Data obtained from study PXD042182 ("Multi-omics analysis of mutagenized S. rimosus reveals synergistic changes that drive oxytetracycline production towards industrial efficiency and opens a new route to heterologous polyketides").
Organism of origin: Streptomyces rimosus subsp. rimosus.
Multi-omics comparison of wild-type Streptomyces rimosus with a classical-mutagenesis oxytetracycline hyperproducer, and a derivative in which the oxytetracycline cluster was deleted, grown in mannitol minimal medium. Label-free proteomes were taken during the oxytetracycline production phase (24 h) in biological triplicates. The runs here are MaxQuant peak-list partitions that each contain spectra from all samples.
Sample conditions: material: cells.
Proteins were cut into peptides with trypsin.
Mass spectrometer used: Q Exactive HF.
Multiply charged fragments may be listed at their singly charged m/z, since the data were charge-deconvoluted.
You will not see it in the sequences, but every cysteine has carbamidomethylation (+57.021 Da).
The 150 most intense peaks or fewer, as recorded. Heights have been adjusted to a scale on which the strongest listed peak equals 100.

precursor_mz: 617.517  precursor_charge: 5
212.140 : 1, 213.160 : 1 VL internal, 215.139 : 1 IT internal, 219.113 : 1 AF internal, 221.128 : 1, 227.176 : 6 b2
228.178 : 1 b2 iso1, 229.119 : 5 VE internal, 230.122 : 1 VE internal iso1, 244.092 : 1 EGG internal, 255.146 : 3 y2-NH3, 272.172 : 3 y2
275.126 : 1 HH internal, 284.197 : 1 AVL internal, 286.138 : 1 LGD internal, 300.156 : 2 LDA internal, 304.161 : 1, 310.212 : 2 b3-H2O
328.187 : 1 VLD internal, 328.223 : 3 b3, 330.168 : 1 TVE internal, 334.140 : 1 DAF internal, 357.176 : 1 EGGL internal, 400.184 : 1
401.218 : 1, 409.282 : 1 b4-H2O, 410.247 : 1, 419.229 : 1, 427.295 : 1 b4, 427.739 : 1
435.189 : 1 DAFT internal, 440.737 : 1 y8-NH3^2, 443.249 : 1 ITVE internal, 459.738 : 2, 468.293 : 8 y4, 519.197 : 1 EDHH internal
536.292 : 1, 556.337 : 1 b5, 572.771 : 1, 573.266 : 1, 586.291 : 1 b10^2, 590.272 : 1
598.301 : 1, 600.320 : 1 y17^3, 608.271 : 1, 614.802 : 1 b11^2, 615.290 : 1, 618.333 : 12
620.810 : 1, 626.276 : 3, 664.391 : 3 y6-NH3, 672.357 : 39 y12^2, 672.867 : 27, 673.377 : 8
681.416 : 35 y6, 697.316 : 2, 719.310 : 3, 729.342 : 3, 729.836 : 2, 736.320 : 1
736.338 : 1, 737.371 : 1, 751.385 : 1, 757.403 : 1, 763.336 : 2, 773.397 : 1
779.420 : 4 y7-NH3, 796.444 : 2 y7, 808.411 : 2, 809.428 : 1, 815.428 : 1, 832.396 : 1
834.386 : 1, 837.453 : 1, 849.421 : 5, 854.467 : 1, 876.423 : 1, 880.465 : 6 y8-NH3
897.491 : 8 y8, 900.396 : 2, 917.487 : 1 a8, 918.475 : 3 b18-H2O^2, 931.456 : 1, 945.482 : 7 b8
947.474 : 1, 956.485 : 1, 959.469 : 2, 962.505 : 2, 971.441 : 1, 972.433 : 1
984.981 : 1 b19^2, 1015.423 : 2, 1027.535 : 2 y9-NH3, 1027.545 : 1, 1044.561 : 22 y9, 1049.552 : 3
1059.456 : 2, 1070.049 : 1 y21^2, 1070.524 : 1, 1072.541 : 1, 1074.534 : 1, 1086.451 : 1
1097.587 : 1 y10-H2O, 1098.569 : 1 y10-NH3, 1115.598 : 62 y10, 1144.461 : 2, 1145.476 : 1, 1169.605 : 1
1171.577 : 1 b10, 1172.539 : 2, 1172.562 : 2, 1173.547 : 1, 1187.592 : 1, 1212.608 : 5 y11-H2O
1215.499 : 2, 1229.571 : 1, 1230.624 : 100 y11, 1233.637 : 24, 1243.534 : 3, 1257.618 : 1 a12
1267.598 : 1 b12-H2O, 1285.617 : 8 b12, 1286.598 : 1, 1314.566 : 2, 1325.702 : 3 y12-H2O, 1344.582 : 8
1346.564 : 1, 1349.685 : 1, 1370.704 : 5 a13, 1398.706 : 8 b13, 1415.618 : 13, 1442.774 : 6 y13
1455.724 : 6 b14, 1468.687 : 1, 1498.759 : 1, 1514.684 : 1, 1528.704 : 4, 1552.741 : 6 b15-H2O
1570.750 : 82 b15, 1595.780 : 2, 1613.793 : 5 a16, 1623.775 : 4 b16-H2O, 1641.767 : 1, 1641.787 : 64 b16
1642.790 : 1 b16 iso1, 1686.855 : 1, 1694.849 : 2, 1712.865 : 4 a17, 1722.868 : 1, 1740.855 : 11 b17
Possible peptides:
  IITVEDHHPEGGLGDAVLDAFTDGRPVPR (confidence 0.99)
Elemental formula: C135H211N39O44 | Backbone bonds with an ion: 21 of 28 | From protein: Transketolase 2 (tktB, A0ABY3YVY9) | Protein's organism: Streptomyces rimosus | Order not fixed by the main ion series: D6-H8, P9-E10, G24-R25, P26-V27, P28-R29